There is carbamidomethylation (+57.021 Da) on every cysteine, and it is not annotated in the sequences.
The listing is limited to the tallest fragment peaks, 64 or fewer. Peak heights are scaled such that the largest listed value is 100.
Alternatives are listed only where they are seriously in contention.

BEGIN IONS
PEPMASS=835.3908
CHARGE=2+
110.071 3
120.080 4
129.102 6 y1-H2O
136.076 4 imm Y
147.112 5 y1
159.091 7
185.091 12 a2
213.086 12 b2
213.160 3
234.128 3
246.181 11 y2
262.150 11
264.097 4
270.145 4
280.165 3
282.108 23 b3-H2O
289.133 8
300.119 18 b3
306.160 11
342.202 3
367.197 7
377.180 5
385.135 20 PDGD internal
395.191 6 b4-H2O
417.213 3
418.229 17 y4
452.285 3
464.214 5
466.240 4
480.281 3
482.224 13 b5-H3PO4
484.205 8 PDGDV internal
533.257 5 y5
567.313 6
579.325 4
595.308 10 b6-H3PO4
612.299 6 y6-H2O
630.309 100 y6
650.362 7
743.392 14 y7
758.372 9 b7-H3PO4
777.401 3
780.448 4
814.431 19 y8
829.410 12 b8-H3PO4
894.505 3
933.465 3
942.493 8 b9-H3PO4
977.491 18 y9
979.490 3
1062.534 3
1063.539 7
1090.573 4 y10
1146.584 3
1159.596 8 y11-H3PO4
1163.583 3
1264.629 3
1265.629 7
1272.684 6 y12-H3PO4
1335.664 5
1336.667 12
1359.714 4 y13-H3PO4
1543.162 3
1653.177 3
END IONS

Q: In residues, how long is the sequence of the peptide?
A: Residues: 15.

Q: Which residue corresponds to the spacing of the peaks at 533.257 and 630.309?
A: A gap of 97.052 fits proline (P), residue mass 97.053.

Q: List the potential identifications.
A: DPSLS[+79.9663]LYAIPDGDVK
Confidence: very strong

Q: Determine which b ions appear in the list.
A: b2 and b3.